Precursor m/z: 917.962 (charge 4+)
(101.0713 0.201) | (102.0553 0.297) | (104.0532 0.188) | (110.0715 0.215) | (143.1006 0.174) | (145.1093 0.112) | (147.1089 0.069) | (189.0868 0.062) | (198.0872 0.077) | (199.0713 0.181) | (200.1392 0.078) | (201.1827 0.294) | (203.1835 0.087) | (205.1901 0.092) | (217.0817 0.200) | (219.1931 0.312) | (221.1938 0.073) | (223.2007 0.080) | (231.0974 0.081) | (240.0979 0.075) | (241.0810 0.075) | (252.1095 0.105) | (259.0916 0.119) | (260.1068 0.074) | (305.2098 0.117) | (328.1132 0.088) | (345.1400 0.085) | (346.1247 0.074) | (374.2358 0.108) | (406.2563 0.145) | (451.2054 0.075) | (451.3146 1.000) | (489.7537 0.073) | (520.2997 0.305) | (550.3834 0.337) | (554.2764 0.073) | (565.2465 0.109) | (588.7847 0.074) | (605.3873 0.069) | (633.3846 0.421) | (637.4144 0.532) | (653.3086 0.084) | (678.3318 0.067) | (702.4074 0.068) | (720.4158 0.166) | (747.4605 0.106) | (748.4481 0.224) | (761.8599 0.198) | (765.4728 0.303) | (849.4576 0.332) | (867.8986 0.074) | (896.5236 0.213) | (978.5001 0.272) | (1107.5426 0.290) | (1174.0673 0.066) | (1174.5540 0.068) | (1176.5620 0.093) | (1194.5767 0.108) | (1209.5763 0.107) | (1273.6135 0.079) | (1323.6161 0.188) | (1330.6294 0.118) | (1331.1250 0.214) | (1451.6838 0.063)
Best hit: none found

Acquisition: Proteins were proteolysed with trypsin. Note that the instrument was Q Exactive.